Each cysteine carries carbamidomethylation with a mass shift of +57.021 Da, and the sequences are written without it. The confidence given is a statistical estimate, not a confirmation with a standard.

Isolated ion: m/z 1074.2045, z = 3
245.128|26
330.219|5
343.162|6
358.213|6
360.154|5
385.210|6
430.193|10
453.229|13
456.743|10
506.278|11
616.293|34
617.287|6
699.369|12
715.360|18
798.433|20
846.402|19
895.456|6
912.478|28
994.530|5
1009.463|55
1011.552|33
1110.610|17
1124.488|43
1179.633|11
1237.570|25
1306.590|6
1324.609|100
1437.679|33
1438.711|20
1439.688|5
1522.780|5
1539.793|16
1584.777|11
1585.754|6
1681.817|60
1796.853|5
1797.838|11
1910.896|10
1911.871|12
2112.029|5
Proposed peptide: AALEKGEVNVVSINDPFISLDYMVYMFR (prob. 99%)
PTMs: none | Molecular formula: C147H226N34O43S2 | Monoisotopic mass: 3219.5984 Da | Precursor mass error: -2.1 ppm | Matched intensity: 90% | Taxon: Dreissena polymorpha | Measured neutral mass: 3219.592 Da | Residues the ladder does not order: A1-E4, K5-E7, S12-I13, M26-R28
Identified fragments:
- 453.23: y3 +MFR
- 616.29: y4 +Y
- 715.36: y5 +V
- 846.40: y6 +M
- 1009.46: y7 +Y
- 1124.49: y8 +D
- 1237.57: y9 +L
- 1324.61: y10 +S
- 1437.68: y11 +I
- 1584.78: y12 +F
- 1681.82: y13 +P
- 1796.85: y14 +D
- 1910.90: y15 +N
- 385.21: b4
- 699.37: b7 +KGE
- 798.43: b8 +V
- 912.48: b9 +N
- 456.74: b9++
- 1011.55: b10 +V
- 506.28: b10++
- 1110.61: b11 +V
- 1539.79: b15
- 1306.59: y10-H2O
- 895.46: b9-NH3
- 994.53: b10-NH3
- 1179.63: b12-H2O
- 1522.78: b15-NH3
- 245.13: internal PF
- 343.16: internal EVN
- 358.21: internal PFI
- 360.15: internal DPF
- 430.19: internal SIND

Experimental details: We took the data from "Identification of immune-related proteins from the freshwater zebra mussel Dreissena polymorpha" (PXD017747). The origin of the sample is Dreissena polymorpha. Proteins were digested with trypsin. The mass spectrometer was Q Exactive HF.